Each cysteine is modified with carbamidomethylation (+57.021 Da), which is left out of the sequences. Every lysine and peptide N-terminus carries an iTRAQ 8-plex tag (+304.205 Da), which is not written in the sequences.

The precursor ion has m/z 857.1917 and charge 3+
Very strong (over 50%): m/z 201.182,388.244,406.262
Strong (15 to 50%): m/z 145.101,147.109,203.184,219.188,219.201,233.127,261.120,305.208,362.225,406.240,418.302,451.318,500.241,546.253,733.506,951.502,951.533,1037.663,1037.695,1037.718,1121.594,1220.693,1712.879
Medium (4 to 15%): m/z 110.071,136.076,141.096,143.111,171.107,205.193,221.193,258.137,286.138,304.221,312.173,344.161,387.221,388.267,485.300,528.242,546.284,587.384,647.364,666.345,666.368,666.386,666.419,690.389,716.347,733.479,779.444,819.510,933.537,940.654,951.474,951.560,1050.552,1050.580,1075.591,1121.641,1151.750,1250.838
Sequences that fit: {"TPYLGDVAVVVNPGKK": "99%"}
PTMs: only the fixed ones; Molecular formula: C97[13C]21H197N28[15N]3O31; Calculated monoisotopic mass: 2568.5407 Da; Bond coverage: 10 of 15; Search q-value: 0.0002; Source protein: Dihydropyrimidinase-related protein 5 (Dpysl5, Q9JHU0); Residues: 490-505; Taxon: Rattus norvegicus; Order taken from the database: P2-Y3, L4-D6, G14-K15
Assignments:
- 136.076: immonium Y
- 286.138: internal LGD
- 406.262: b1
- 451.318: y1
- 485.300: b2-H2O
- 546.253: internal PYLGD
- 587.384: internal PGK
- 666.368: b3
- 940.654: y3
- 951.502: b6
- 1037.695: y4
- 1050.580: b7
- 1121.594: b8
- 1151.750: y5
- 1220.693: b9

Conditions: Material from Rattus norvegicus was analysed. Whole brains (3 pooled per tube) lysed in SDS buffer, reduced, alkylated, trypsin digested, iTRAQ 8-plex labelled, high-pH reversed-phase fractionated into 12 fractions, nano-LC C18 with data-dependent acquisition on a TripleTOF 5600. The sample: strain: Sprague-Dawley; material: whole brain tissue; time: 24 h after surgery; mixed groups: cecal ligation and puncture sepsis and sham surgery. Proteolysis was carried out with trypsin. Measured on TripleTOF 5600.